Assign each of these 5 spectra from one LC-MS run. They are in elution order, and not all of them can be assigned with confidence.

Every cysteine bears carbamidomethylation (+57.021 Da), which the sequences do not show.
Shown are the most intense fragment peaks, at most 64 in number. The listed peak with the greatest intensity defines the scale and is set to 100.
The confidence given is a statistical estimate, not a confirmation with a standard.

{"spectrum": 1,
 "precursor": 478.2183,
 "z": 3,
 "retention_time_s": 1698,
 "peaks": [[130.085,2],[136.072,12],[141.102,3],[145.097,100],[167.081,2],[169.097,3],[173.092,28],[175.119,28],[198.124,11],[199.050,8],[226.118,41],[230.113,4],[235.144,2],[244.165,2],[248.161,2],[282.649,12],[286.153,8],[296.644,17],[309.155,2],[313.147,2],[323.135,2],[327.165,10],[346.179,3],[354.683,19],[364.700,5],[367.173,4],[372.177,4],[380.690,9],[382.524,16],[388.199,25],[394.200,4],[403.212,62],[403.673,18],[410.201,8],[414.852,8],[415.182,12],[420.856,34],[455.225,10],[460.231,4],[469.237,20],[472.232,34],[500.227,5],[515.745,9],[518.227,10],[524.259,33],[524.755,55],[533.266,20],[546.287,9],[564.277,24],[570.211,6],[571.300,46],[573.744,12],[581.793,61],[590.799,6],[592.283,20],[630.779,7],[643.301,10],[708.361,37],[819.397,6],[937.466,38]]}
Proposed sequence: TAPQTQHVS[Phospho]PMR
Match probability: 0.99
Explained intensity: 69%
Cleavages seen: 6 of 11
Measured neutral mass: 1431.633 Da
Peak assignments:
- internal AP-CO, 141.102
- a2, 145.097
- internal AP, 169.097
- b2, 173.092
- y1, 175.119
- internal PQ-CO, 198.124
- internal PQ, 226.118
- internal QT, 230.113
- y5-H3PO4^2, 286.153
- internal PQT-H2O, 309.155
- internal PQT, 327.165
- y6-H3PO4^2, 354.683
- internal TQH, 367.173
- y3, 403.212
- y6^2, 403.673
- y10^3, 420.856
- internal PQTQ, 455.225
- y8-H3PO4^2, 469.237
- y4-H3PO4, 472.232
- y8^2, 518.227
- y9-H3PO4^2, 533.266
- y4, 570.211
- y5-H3PO4, 571.300
- y9-NH3^2, 573.744
- y10-H3PO4^2, 581.793
- internal PQTQH, 592.283
- y10^2, 630.779
- y6-H3PO4, 708.361
- y8-H3PO4, 937.466

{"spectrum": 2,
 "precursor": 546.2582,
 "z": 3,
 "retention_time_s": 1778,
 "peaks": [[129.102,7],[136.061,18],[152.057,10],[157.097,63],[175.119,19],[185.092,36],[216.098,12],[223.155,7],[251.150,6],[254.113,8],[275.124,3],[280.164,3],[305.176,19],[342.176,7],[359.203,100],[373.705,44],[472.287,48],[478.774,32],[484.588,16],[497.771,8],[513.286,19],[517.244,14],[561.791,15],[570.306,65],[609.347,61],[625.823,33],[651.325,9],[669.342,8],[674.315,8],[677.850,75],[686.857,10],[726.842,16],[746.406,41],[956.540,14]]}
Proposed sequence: SPSQNS[Phospho]PIHHIPSR
Match probability: 0.99
Explained intensity: 84%
Cleavages seen: 8 of 13
Measured neutral mass: 1635.753 Da
Peak assignments:
- a2, 157.097
- y1, 175.119
- b2, 185.092
- internal SQ, 216.098
- internal IH-CO, 223.155
- internal IH, 251.150
- b3-H2O, 254.113
- internal HH, 275.124
- y5^2, 305.176
- y3-NH3, 342.176
- y3, 359.203
- y6^2, 373.705
- y4, 472.287
- y8^2, 478.774
- y9-H3PO4^2, 513.286
- y13^3, 517.244
- y10-H3PO4^2, 570.306
- y5, 609.347
- y11-H2O^2, 674.315
- y12-H3PO4^2, 677.850
- y12^2, 726.842
- y6, 746.406
- y8, 956.540

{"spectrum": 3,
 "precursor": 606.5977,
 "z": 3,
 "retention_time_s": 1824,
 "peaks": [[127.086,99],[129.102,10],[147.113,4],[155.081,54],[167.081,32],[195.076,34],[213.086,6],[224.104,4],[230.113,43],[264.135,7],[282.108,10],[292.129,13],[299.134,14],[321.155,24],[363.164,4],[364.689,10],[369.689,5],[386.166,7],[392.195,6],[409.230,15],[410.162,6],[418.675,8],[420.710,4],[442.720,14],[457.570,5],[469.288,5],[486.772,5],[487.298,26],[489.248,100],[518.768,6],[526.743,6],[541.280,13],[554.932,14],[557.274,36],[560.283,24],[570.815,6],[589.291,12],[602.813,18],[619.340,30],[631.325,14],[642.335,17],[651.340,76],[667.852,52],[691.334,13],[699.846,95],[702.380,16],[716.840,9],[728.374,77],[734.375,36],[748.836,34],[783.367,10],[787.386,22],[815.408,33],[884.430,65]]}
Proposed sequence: no peptide assigned
Measured neutral mass: 1816.771 Da

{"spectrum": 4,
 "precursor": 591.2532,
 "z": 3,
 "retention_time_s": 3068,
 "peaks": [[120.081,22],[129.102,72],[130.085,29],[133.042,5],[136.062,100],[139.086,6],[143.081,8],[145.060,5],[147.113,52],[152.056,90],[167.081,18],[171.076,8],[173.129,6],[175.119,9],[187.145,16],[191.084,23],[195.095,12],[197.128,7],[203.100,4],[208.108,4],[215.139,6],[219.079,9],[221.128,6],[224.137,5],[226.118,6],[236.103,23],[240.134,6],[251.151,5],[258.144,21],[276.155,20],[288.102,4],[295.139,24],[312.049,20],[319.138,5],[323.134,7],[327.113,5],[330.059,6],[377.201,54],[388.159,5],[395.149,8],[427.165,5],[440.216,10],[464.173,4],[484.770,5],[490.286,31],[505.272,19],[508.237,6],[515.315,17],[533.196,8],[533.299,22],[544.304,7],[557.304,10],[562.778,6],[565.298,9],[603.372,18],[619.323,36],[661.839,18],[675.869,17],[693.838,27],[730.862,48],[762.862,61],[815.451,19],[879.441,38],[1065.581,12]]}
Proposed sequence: MSS[Phospho]PCHIEM[Oxidation]ILTEK
Match probability: 0.95
Explained intensity: 40%
Cleavages seen: 9 of 13
Measured neutral mass: 1770.738 Da
Peak assignments:
- y1-H2O, 129.102
- y1-NH3, 130.085
- imm(C(cam)), 133.042
- y1, 147.113
- a2, 191.084
- b2, 219.079
- y2-H2O, 258.144
- y2, 276.155
- b3-H3PO4, 288.102
- y3, 377.201
- internal PCH, 395.149
- y4, 490.286
- y9-CH4SO^2, 533.299
- y9^2, 565.298
- y5, 603.372
- y11-CH4SO^2, 661.839
- y11^2, 693.838
- y7-CH4SO, 815.451
- y7, 879.441

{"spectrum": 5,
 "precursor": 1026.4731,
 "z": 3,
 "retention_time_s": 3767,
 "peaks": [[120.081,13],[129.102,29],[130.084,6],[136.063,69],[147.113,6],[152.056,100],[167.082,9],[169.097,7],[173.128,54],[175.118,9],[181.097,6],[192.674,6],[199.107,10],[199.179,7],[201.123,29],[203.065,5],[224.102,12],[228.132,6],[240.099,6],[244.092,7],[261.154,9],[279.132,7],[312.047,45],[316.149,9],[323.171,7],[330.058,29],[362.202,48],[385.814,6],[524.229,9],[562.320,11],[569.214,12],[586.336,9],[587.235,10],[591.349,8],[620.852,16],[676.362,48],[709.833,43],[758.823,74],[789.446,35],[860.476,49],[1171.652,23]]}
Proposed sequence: SIDSDSLGM[Oxidation]ECIISGSAS[Phospho]PTLAINTVTNK
Match probability: 0.75
Measured neutral mass: 3076.397 Da
Peak assignments:
- y1-H2O, 129.102
- y1, 147.113
- a2, 173.128
- b2, 201.123
- y2, 261.154
- b3, 316.149
- y3, 362.202
- y5, 562.320
- y11^2, 586.336
- b6-H2O, 587.235
- y12-H3PO4^2, 620.852
- y6, 676.362
- y7, 789.446
- y8, 860.476
- y11, 1171.652

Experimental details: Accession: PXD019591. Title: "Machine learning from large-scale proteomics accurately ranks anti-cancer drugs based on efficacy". The origin of the sample is Homo sapiens. The digesting enzyme was trypsin. Analysis was carried out on Q Exactive Plus.